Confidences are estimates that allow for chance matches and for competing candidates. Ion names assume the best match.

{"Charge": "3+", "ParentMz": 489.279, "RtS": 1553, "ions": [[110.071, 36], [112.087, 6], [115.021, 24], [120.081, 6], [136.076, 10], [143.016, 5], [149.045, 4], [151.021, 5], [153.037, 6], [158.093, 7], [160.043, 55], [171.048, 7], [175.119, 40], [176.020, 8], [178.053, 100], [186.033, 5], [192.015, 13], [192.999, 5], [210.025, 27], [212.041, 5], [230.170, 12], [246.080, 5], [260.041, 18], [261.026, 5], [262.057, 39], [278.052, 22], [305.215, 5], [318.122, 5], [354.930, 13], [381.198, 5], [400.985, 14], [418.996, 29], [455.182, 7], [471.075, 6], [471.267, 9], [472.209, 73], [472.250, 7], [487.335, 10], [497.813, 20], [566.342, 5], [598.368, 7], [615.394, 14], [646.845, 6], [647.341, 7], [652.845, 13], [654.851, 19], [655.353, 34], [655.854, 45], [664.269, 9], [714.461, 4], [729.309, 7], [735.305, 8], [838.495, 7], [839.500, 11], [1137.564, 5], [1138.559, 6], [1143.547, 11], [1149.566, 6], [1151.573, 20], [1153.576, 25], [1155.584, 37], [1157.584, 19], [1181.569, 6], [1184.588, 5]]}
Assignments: y1 +R (175.119); y3 +HC[Carbamidomethyl] (472.209); y6 +AAD (729.309); b4^2 (497.813); b5^2 +H (566.342); y1-NH3 (158.093); y2-NH3 (318.122); y3-NH3 (455.182); imm H (110.071); imm R-NH3 (112.087); intact tag (305.215)
Candidate peptides:
1. [TMTpro]-K[TMTpro]AADHC[Carbamidomethyl]R, 0.95
Theoretical neutral mass: 1464.8117 Da
Backbone bonds with an ion: 4 of 6
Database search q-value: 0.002
Measured neutral mass: 1464.815 Da
Residues whose order the peaks leave open: A2-D4

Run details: The study covers Acyrthosiphon pisum and Mus musculus. Sample details: material: tissue membrane protein fraction (pooled TMT mix of six tissues); tmt channels: kidney, heart, brain, liver, brown adipose tissue, white adipose tissue (2 replicates each), tissue mixture; extract: SDC-ACE enriched de-palmitoylated peptides; method: TMTpro labelling, high pH RP fractionation, Orbitrap Exploris 480, HCD; fraction: high pH fraction 05. The peptides result from digestion with trypsin. MS/MS fragmentation: HCD.